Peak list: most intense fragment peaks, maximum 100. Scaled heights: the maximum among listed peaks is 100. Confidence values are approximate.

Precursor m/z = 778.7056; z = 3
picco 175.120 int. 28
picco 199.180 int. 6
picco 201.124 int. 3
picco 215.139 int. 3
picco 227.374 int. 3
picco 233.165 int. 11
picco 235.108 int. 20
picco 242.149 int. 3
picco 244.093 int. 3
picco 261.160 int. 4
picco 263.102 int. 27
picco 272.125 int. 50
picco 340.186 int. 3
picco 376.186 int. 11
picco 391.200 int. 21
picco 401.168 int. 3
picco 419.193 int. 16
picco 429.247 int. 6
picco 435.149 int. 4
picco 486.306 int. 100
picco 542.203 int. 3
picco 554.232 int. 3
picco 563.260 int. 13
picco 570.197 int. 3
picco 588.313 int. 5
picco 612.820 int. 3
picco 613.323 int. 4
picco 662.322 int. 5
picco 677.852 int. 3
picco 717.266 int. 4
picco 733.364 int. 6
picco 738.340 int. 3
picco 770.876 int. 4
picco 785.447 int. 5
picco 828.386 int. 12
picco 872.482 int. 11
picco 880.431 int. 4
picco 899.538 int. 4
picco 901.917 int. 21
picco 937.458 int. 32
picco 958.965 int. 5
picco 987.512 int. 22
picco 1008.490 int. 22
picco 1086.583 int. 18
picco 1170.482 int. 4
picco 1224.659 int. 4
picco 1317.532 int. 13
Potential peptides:
1) GVDFIFDGEMHVDSALDPTIR (prob. 0.99)
Explained intensity: 70%
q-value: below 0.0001
Source protein: Malate dehydrogenase (Oxaloacetate-decarboxylating) (NADP(+))., Phosphate acetyltransferase (Pden_2224, A1B472)
Location: 661-681
Residues whose order the peaks leave open: G1-D3, G8-E9, M10-H11, A15-D17, P18-I20
What each peak is:
* 486.306 = y4
* 272.125 = b3
* 175.120 = y1
* 263.102 = DF internal
* 987.512 = y9
* 901.917 = y16^2
* 391.200 = a4
* 235.108 = DF-28 internal
* 1086.583 = y10
* 419.193 = b4
* 828.386 = y15^2
* 376.186 = DFI internal
* 872.482 = y8
* 233.165 = FI-28 internal
* 733.364 = y13-18^2
* 785.447 = y7
* 261.160 = FI internal
* 770.876 = y14^2
* 677.852 = y12^2
* 215.139 = TI internal

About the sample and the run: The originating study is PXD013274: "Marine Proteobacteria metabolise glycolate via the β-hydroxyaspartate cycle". Taxon: Paracoccus denitrificans PD1222. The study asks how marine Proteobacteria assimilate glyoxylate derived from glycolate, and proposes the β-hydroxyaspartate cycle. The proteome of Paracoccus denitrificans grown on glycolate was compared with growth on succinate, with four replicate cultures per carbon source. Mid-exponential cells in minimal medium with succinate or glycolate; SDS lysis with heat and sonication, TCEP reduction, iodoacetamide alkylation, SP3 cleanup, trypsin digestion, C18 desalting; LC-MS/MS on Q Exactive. The sample: strain: PD1222; material: cells; time: mid-exponential phase; extract: SDS lysate, tryptic peptides (SP3). Digestion was done with trypsin. Acquisition instrument: Q Exactive.